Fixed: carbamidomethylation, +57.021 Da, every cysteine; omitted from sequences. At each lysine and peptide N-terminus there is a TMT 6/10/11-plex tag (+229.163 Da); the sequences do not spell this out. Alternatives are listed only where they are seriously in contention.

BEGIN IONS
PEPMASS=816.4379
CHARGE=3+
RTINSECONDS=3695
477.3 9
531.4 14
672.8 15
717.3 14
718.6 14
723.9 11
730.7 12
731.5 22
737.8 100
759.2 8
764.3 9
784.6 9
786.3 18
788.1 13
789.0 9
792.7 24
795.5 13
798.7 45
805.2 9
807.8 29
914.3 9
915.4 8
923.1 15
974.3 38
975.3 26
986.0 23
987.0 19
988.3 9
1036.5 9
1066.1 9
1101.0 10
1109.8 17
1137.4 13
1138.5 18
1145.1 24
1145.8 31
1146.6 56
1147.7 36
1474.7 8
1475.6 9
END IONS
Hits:
* SCPNAVEKEPCNLNK (confident, 99%)
Mods: only the fixed ones
Chemical formula: C95[13C]12H178N25[15N]3O32S2
Precursor error: +0.1 ppm
Matched intensity: 39%
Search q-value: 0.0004
Protein's organism: Homo sapiens
Measured neutral mass: 2446.292 Da
Fragment ions:
477.3 b2
672.8 b8²⁺
717.3 y4
730.7 y8²⁺
737.8 b9²⁺
759.2 b5
786.3 b10²⁺ or y9-H2O²⁺
795.5 y9²⁺
923.1 b12²⁺
974.3 y6
975.3 y6 iso1
986.0 y13²⁺
1036.5 b14²⁺
1066.1 y14²⁺

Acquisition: Sample source (organism): Homo sapiens. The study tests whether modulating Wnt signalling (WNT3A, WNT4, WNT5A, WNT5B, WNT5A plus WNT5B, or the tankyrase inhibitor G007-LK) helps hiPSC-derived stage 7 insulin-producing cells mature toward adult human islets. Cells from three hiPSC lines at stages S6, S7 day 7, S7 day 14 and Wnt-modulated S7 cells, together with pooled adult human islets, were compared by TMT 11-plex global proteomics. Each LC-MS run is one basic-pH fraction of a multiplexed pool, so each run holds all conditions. Conditions of this sample: run type: fraction series; material: hiPSC-derived pancreatic endocrine cells and adult pancreatic islets (mixed in TMT pool); extract: basic pH reversed-phase peptide fraction. Cleaved with trypsin. Tandem mass spectra were obtained on Orbitrap Fusion by means of CID fragmentation. MS2 resolution: low (0.5 m/z tolerance).